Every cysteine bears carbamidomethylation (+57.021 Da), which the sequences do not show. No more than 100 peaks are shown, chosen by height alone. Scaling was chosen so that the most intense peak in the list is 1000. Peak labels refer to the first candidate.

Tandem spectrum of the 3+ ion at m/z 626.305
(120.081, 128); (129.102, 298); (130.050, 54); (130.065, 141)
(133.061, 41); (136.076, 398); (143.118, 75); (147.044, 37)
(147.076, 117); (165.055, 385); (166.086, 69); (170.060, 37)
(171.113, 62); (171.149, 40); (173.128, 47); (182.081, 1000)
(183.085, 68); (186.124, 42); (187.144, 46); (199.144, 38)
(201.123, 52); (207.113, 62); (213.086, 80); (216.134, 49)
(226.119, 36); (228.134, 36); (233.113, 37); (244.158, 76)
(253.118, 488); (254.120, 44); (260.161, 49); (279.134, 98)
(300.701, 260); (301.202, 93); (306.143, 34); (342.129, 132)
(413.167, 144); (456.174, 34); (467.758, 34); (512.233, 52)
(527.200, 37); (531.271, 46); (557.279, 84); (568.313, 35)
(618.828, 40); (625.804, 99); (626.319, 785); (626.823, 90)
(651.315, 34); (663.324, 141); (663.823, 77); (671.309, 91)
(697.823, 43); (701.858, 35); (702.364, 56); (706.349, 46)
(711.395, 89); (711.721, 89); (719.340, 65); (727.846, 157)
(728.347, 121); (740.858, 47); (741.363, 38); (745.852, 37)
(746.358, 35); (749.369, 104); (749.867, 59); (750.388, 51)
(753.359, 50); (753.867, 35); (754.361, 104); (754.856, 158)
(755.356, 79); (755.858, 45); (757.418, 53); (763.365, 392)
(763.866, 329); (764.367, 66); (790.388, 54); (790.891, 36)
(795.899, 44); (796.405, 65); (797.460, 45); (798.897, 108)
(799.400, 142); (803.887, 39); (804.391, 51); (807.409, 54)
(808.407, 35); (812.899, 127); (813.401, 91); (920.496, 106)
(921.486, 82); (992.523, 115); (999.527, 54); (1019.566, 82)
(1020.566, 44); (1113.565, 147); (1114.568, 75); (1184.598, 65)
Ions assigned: 182.081 -> y(1), 253.118 -> y(2), 279.134 -> b(5)^2+, 671.309 -> b(6), 799.400 -> b(7), 999.527 -> b(9), 1113.565 -> b(10), 663.324 -> b(12)^2+, 727.846 -> b(13)^2+, 763.365 -> b(14)^2+, 812.899 -> b(15)^2+, 719.340 -> b(13)-NH3^2+, 754.361 -> b(14)-H2O^2+, 754.856 -> b(14)-NH3^2+, 803.887 -> b(15)-H2O^2+, 804.391 -> b(15)-NH3^2+, 143.118 -> AV-CO internal, 171.113 -> AV internal, 173.128 -> SI-CO internal, 201.123 -> SI internal, 213.086 -> PD internal, 216.134 -> KS internal, 228.134 -> LN internal, 342.129 -> PDE internal, 413.167 -> PDEA internal, 456.174 -> NPDE internal, 512.233 -> PDEAV internal, 136.076 -> imm Y, 183.085 -> y(1) isotope, 254.120 -> y(2) isotope, 663.823 -> b(12)^2+ isotope, 728.347 -> b(13)^2+ isotope, 755.356 -> b(14)-NH3^2+ isotope, 755.858 -> b(14)-NH3^2+ 2nd isotope, 763.866 -> b(14)^2+ isotope, 764.367 -> b(14)^2+ 2nd isotope, 813.401 -> b(15)^2+ isotope, 1114.568 -> b(10) isotope
Peptide: N(deam)GRDLNKSINPDEAVAY 85% / NGRDLN(deam)KSINPDEAVAY 10%
These differ only in where the modification sits.
Mods: deamidation on N1
Formula: C79H125N23O30
Calculated monoisotopic mass: 1875.8963 Da
Intensity explained: 51%
Precursor neutral mass: 1875.893 Da
Order not shown by the fragments: N1-L5, S8-I9, P11-D12

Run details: Species: Homo sapiens. The study asks whether arginines in the RG-rich regions of the human RNA-binding protein PRRC2B are methylated. HA-tagged PRRC2B was immunoprecipitated from transfected HEK 293T cells, digested with chymotrypsin and analysed by LC-MS/MS to map methylated arginines. Sample details: strain: HEK 293T; extract: chymotrypsin digest. The digest was prepared with chymotrypsin. Data were collected with HCD fragmentation on Q Exactive.